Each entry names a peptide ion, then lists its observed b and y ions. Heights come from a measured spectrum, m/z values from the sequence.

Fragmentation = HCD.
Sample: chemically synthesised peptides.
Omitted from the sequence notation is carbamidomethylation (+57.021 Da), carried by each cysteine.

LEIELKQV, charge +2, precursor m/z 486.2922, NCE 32
- (118.09 50) = y1
- (243.13 999) = b2
- (246.14 150) = y2
- (356.22 180) = b3
- (365.23 20) = y6++
- (374.24 270) = y3
- (485.26 80) = b4
- (487.32 190) = y4
- (598.34 100) = b5
- (616.37 150) = y5
- (729.45 250) = y6
- (854.50 30) = b7
- (858.49 80) = y7

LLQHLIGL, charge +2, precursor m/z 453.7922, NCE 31
- (132.10 639) = y1
- (189.12 799) = y2
- (227.18 240) = b2
- (355.23 90) = b3
- (492.29 909) = b4
- (552.35 170) = y5
- (605.38 999) = b5
- (680.41 110) = y6
- (718.46 230) = b6
- (775.48 140) = b7
- (793.49 90) = y7

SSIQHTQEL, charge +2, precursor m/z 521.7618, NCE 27
- (132.10 828) = y1
- (175.07 736) = b2
- (261.14 210) = y2
- (288.16 79) = b3
- (314.16 13) = y5++
- (327.66 26) = b6++
- (378.19 39) = y6++
- (389.20 66) = y3
- (391.69 210) = b7++
- (416.21 66) = b4
- (434.73 223) = y7++
- (456.21 526) = b8++
- (490.25 145) = y4
- (553.27 237) = b5
- (627.31 394) = y5
- (654.32 342) = b6
- (755.37 460) = y6
- (782.38 802) = b7
- (868.45 552) = y7
- (911.42 999) = b8
- (955.48 105) = y8

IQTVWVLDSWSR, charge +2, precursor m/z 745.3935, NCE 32
- (175.12 50) = y1
- (242.15 559) = b2
- (343.20 300) = b3
- (442.27 40) = b4
- (448.23 40) = y3
- (524.76 10) = y8++
- (535.26 430) = y4
- (628.35 30) = b5
- (650.29 210) = y5
- (727.41 20) = b6
- (763.37 450) = y6
- (862.44 450) = y7
- (1048.52 999) = y8
- (1147.59 240) = y9
- (1248.64 649) = y10
- (1376.70 10) = y11

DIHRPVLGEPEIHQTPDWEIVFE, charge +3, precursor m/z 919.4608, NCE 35
- (148.06 230) = y1
- (229.12 20) = b2
- (295.13 999) = y2
- (359.70 20) = b6++
- (366.18 40) = b3
- (394.20 60) = y3
- (416.25 20) = b7++
- (444.76 10) = b8++
- (509.28 90) = b9++
- (522.28 130) = b4
- (622.33 60) = b11++
- (678.87 30) = b12++
- (718.40 30) = b6
- (747.40 110) = b13++
- (811.43 200) = b14++
- (831.48 40) = b7
- (861.95 250) = b15++
- (888.51 20) = b8
- (910.48 30) = b16++
- (967.99 350) = b17++
- (1017.55 140) = b9
- (1061.03 200) = b18++
- (1118.05 30) = y19++
- (1125.55 659) = b19++
- (1182.09 180) = b20++
- (1231.63 40) = b21++
- (1243.64 60) = b11
- (1356.73 20) = b12

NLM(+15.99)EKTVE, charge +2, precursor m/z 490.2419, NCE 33
- (148.06 999) = y1
- (228.13 350) = b2
- (247.13 220) = y2
- (375.17 180) = b3
- (433.22 80) = y7++
- (476.27 280) = y4
- (504.21 120) = b4
- (605.31 659) = y5
- (632.31 110) = b5
- (733.35 410) = b6
- (752.35 909) = y6

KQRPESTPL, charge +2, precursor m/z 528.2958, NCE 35
- (229.15 999) = y2
- (330.20 30) = y3
- (363.70 20) = b6++
- (400.22 40) = y7++
- (413.26 70) = b3
- (414.22 60) = b7++
- (462.75 50) = b8++
- (639.36 50) = b5
- (726.39 30) = b6
- (799.43 360) = y7
- (827.44 320) = b7
- (927.49 80) = y8

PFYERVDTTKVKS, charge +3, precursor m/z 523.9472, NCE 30
- (106.05 136) = y1
- (234.14 272) = y2
- (245.13 272) = b2
- (333.21 68) = y3
- (347.17 23) = b5++
- (454.22 91) = b7++
- (517.30 45) = y9++
- (581.82 114) = y10++
- (619.31 227) = b10++
- (663.36 999) = y11++
- (668.85 136) = b11++
- (736.89 976) = y12++
- (907.43 23) = b7
- (1109.53 23) = b9

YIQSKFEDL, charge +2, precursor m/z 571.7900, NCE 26
- (132.10 90) = y1
- (247.13 140) = y2
- (277.15 430) = b2
- (405.21 110) = b3
- (433.72 100) = y7++
- (490.26 90) = y8++
- (492.25 40) = b4
- (506.24 50) = b8++
- (523.24 30) = y4
- (651.33 100) = y5
- (738.37 420) = y6
- (767.41 20) = b6
- (866.43 999) = y7
- (896.45 100) = b7
- (979.51 100) = y8
- (1011.48 110) = b8

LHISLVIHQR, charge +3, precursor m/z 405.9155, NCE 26
- (175.12 211) = y1
- (220.62 324) = y3++
- (251.15 971) = b2
- (277.16 310) = y4++
- (303.18 253) = y2
- (326.70 183) = y5++
- (364.23 127) = b3
- (383.24 211) = y6++
- (426.76 464) = y7++
- (440.24 999) = y3
- (451.27 197) = b4
- (483.30 422) = y8++
- (551.83 99) = y9++
- (553.32 732) = y4
- (564.35 211) = b5
- (652.39 394) = y5
- (663.42 253) = b6
- (765.47 127) = y6
- (852.51 310) = y7